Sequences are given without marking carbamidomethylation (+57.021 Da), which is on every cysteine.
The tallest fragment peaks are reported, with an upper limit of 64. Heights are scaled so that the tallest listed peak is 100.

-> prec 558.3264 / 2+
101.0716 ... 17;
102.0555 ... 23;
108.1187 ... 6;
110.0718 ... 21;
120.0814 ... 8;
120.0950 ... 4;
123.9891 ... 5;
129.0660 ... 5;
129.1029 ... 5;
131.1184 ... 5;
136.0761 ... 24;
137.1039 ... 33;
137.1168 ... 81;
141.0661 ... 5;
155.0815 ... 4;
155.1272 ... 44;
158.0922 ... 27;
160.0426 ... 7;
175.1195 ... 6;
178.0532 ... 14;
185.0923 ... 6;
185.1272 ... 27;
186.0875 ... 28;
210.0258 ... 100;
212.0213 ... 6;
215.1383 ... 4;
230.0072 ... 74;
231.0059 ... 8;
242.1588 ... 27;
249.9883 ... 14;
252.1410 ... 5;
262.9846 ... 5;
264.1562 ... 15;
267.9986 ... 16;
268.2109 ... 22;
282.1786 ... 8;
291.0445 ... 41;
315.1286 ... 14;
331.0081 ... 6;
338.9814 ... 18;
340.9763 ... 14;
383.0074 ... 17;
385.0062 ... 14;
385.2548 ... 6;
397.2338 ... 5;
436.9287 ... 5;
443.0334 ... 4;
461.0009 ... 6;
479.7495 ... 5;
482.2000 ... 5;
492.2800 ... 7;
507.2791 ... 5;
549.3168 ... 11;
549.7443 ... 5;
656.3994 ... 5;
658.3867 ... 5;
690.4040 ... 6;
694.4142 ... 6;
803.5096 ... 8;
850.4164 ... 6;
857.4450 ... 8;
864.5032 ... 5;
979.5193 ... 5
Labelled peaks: 110.0718 imm H, 137.1168 y1-H2O, 155.1272 y1, 242.1588 y2, 252.1410 b2, 397.2338 y7^2, 549.3168 p-H2O^2, 656.3994 y6, 857.4450 b8-NH3, 864.5032 y8, 979.5193 y9
Candidate sequences:
1. K(+8.01)DAHSTLLSK(+8.01) [leaning, 75%]
Measured neutral mass: 1114.638 Da

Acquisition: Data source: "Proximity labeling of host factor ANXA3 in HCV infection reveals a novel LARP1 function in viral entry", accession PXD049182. Sample details: organism: Homo sapiens; hepatitis C virus; strain: Huh7.5; material: cell lysate streptavidin pull-down; extract: biotinylated proteins, streptavidin enrichment, in-gel trypsin digest. Protease: trypsin. Mass spectrometer: Q Exactive. Fragmentation method: HCD.